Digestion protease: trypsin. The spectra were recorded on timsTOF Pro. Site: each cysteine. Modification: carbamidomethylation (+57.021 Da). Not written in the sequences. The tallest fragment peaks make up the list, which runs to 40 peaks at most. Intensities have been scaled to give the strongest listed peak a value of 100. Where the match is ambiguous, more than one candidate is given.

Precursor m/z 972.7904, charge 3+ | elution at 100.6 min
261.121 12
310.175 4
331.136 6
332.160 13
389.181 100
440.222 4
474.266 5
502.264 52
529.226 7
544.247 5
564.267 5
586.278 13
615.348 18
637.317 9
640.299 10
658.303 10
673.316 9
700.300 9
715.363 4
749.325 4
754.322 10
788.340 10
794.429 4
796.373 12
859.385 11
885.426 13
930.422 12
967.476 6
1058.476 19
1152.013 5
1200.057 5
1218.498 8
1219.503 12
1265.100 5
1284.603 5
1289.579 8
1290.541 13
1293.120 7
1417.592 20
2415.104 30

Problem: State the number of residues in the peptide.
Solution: 27 amino acid residues.

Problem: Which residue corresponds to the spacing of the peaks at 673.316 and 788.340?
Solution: Here the gap is 115.024, a match for aspartate (D) with its residue mass of 115.027.

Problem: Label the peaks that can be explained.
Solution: y2 (310.18), y4 (586.28), y5 (673.32), y6 (788.34), y7 (859.39), y8 (930.42), y9 (1058.48), y10 (1218.50), y12 (1417.59), y22 (2415.10), y24++ (1293.12), b2 (261.12), b3 (332.16), b4 (389.18), b5 (502.26), b6 (615.35), y12-H2O++ (700.30), y24-NH3++ (1284.60), a5 (474.27)

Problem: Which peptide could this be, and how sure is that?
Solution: (ac)-AFAGILNDADITAALQACQAADSFEYK
Conf.: 99%

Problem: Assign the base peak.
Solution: m/z 389.181: b4, the first 4 residues (AFAG), charge 1+.

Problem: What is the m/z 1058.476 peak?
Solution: What appears at m/z 1058.476 is y9, namely the last 9 residues (QAADSFEYK), charge 1+.

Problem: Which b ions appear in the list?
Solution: b2, b3, b4, b5 and b6.